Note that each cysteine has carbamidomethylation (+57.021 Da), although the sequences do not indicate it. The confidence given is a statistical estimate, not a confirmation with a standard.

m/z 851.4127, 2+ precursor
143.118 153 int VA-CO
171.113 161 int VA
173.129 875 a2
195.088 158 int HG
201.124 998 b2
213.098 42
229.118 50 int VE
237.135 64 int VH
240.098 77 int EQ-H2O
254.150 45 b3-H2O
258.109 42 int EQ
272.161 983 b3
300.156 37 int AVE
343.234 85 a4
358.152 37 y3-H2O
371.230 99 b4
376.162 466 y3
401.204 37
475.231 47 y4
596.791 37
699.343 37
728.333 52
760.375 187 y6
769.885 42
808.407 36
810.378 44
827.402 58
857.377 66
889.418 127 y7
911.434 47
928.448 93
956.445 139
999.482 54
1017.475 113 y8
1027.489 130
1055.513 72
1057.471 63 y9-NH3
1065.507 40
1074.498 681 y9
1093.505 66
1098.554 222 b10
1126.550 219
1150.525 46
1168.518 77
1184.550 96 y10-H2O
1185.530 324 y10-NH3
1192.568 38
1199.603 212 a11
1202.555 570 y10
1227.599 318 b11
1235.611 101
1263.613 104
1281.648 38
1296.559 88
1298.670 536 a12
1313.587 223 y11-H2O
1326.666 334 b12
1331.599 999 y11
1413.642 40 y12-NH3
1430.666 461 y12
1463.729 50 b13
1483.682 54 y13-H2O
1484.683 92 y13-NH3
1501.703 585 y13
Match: TVAVEQGQEREVHGY (confidence 0.99)
Modifications: none
Formula: C72H112N22O26
Calculated mass: 1700.8118 Da
Protein: Translocating chain-associated membrane protein (tram-1, Q9XXK7)
Position in protein: 65-79
Protein's organism: Caenorhabditis elegans
Precursor neutral mass: 1700.811 Da
Order taken from the database: T1-V2, G14-Y15

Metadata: Organism(s): Caenorhabditis elegans. Conditions of this sample: strain: syp-4::ha(ie29); gfp::cosa-1(meIs8); genotype: HA-tagged SYP-4, GFP-tagged COSA-1; material: meiotic nuclei from germline; time: young adult (48 hours after L1); medium: peptone-enriched nematode growth medium with E. coli OP50; treatment: bait: anti-HA antibody (SYP-4::HA); extract: anti-HA immunoprecipitation, in-gel digestion. The enzyme used for digestion was chymotrypsin.